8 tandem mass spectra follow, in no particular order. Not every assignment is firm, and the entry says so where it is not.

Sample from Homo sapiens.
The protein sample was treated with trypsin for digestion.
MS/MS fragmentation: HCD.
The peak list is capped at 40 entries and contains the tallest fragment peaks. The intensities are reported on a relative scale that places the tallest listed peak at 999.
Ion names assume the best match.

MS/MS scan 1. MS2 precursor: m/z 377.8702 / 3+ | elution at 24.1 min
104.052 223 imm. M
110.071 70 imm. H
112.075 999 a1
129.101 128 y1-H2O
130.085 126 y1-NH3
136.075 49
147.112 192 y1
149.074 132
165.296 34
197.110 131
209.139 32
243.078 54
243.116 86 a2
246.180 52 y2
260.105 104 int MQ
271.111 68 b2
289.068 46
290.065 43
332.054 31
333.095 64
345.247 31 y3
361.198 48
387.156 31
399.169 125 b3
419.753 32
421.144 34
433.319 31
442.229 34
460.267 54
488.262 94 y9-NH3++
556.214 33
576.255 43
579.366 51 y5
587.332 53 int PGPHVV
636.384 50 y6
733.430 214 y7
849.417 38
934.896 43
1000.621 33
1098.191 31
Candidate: [Acetyl]-PMQPGPHVVK
How sure: 99%
Next best: nothing close
Modifications: acetylation on the N-terminus
Source protein: Filamin-B (FLNB, O75369)

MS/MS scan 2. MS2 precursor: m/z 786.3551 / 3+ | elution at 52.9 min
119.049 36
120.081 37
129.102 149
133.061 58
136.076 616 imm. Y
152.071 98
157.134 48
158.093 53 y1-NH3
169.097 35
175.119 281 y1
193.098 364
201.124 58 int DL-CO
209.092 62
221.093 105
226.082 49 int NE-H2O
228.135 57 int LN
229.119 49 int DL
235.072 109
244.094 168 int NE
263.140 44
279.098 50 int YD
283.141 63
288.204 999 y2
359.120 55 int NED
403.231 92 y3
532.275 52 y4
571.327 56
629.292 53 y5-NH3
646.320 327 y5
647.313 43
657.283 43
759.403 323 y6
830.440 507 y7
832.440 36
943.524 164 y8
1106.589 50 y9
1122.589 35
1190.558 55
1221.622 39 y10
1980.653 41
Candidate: GHDQ[Deamidated]YAYDGKDYIALNEDLR
How sure: 55%
Next best: GHDQYAYDGKDYIALNEDLR with an M+1 precursor (confidence 35%)
A deamidated peptide is hard to tell from a heavier isotope of the unmodified one.
Source protein: HLA class I histocompatibility antigen, B alpha chain (HLA-B, P01889)

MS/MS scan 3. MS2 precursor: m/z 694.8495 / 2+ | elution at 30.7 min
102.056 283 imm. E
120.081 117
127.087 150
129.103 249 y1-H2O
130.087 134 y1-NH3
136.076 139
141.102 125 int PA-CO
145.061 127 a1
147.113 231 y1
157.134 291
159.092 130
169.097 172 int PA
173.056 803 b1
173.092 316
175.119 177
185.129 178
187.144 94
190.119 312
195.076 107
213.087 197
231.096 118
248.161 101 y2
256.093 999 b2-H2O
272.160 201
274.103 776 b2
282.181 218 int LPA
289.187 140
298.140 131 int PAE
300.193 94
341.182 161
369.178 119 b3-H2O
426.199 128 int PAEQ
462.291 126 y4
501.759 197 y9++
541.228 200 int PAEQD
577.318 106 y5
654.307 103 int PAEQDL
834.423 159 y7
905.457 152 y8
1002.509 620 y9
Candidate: [Carbamyl]-ETLPAEQDLTTK
How sure: 99%
Next best: nothing close
Modifications: carbamylation on the N-terminus
Source protein: Proteasome subunit alpha type-1 (PSMA1, P25786)

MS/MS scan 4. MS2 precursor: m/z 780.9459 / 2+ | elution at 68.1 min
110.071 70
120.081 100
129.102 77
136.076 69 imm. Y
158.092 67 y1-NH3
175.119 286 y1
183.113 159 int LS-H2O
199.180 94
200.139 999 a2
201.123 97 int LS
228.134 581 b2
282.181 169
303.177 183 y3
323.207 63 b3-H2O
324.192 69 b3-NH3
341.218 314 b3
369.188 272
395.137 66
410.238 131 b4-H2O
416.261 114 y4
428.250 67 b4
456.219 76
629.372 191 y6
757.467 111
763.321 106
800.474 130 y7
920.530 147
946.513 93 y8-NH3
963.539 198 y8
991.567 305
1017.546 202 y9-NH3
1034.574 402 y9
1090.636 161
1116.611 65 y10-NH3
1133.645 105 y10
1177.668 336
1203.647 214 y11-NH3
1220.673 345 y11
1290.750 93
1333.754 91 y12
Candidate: NLLSVAYK[Carbamyl]NVIGAR
How sure: 99%
Next best: nothing close
Modifications: carbamylation on K8
Source protein: 14-3-3 protein epsilon (YWHAE, P62258)

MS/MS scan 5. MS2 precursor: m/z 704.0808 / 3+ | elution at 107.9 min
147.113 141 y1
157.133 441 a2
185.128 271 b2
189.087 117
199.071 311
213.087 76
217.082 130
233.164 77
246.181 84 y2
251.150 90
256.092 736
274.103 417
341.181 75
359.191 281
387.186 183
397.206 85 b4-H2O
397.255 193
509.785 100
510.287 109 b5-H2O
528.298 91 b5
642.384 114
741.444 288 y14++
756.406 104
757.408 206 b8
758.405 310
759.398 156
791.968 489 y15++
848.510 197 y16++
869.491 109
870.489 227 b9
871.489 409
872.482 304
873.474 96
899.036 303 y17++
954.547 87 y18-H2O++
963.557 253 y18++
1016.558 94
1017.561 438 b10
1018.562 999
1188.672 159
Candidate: ALETLTGALFQ[Deamidated]RPPLIAAVK
How sure: 99%
Next best: nothing close
Modifications: deamidation on Q11
Source protein: H/ACA ribonucleoprotein complex subunit DKC1 (DKC1, O60832)

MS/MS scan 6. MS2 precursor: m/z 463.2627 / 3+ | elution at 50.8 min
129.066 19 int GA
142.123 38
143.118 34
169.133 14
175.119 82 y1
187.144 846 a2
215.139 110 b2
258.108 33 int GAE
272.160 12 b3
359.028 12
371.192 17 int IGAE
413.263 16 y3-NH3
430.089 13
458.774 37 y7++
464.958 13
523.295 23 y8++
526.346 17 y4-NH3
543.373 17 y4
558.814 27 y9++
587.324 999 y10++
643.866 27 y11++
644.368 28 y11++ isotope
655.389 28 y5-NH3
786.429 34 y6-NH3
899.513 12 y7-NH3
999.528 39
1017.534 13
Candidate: TIGAELMELVRR
How sure: 99%
Next best: nothing close
Modifications: none
Source protein: NCK-interacting protein with SH3 domain (NCKIPSD, Q9NZQ3)

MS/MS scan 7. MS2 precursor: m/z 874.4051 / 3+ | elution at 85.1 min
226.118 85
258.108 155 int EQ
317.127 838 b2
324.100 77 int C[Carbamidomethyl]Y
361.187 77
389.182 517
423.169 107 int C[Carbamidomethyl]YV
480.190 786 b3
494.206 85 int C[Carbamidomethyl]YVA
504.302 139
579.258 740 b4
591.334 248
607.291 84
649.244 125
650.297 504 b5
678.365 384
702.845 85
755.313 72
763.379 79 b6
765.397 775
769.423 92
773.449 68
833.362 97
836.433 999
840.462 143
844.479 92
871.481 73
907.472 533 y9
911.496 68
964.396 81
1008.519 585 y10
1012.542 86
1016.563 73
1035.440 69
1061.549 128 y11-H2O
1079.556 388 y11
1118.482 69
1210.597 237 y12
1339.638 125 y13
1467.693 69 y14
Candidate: [Carbamyl]-LC[Carbamidomethyl]YVALDFEQEMATVASSSSLEK
How sure: 95%
Next best: nothing close
Modifications: carbamylation on the N-terminus and carbamidomethylation on C2
Source protein: POTE ankyrin domain family member F (POTEF, A5A3E0)

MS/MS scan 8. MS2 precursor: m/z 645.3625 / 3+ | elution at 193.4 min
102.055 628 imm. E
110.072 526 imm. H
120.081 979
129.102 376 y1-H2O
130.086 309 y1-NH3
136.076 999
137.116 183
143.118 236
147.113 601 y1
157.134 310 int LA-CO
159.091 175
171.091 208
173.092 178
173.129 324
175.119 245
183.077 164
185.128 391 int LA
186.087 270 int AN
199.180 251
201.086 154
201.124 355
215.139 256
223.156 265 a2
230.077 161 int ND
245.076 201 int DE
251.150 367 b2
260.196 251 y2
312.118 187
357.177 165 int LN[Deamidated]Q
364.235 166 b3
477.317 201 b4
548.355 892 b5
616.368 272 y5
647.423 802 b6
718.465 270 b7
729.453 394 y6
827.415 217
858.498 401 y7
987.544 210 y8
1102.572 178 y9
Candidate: HILLAVANDEELN[Deamidated]QLLK
How sure: 65%
Next best: HILLAVANDEELNQ[Deamidated]LLK (confidence 35%)
These differ only in where the modification sits.